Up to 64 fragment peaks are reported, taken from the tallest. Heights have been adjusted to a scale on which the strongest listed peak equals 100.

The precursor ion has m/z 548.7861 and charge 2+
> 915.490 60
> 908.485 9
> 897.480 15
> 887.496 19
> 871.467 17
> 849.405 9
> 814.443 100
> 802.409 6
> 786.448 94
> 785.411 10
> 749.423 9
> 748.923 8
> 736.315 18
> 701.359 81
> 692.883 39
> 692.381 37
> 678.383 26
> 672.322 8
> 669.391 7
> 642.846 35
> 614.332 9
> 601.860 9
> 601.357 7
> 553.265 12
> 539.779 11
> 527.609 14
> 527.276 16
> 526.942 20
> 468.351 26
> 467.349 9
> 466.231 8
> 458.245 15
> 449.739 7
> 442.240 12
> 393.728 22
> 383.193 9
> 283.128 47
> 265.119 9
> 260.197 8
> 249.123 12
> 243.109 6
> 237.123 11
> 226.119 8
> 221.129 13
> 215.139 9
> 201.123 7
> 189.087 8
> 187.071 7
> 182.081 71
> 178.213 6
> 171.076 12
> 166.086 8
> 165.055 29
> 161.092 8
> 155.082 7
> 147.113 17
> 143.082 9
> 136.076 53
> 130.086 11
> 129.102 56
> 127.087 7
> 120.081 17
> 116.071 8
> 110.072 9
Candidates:
1. STIRENITY, 99%
Molecular formula: C47H77N13O17 | Error: +1.5 ppm | Bond coverage: 4 of 8 | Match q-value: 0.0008 | Protein: Acetyl-CoA carboxylase 2 (ACACB, O00763) | Taxon: Homo sapiens | Order taken from the database: S1-T2, I3-N6
Ions assigned:
> 915.490 60 b8
> 908.485 9 y7
> 897.480 15 b8-H2O
> 887.496 19 a8
> 871.467 17 ?
> 849.405 9 ?
> 814.443 100 b7
> 802.409 6 ?
> 786.448 94 a7
> 785.411 10 ?
> 749.423 9 ?
> 748.923 8 ?
> 736.315 18 ?
> 701.359 81 b6
> 692.883 39 ?
> 692.381 37 ?
> 678.383 26 ?
> 672.322 8 ?
> 669.391 7 ?
> 642.846 35 ?
> 614.332 9 ?
> 601.860 9 ?
> 601.357 7 ?
> 553.265 12 ?
> 539.779 11 prec-H2O 2+
> 527.609 14 ?
> 527.276 16 ?
> 526.942 20 ?
> 468.351 26 ?
> 467.349 9 ?
> 466.231 8 ?
> 458.245 15 b8 2+
> 449.739 7 b8-NH3 2+
> 442.240 12 ?
> 393.728 22 ?
> 383.193 9 ?
> 283.128 47 y2
> 265.119 9 y2-H2O
> 260.197 8 ?
> 249.123 12 ?
> 243.109 6 ?
> 237.123 11 ?
> 226.119 8 ?
> 221.129 13 b4-NH3 2+
> 215.139 9 int(TI)
> 201.123 7 ?
> 189.087 8 b2
> 187.071 7 ?
> 182.081 71 y1
> 178.213 6 ?
> 171.076 12 b2-H2O
> 166.086 8 ?
> 165.055 29 ?
> 161.092 8 a2
> 155.082 7 ?
> 147.113 17 ?
> 143.082 9 ?
> 136.076 53 Imm-Y
> 130.086 11 ?
> 129.102 56 ?
> 127.087 7 ?
> 120.081 17 ?
> 116.071 8 ?
> 110.072 9 ?

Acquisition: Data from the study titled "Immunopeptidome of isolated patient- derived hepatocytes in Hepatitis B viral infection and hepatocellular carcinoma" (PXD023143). The specimen is from Homo sapiens. Recorded for this sample: extract: HLA-I bound peptides (immunoprecipitation). Enzyme: none (no digestion step). These are HCD spectra acquired on Orbitrap Fusion Lumos.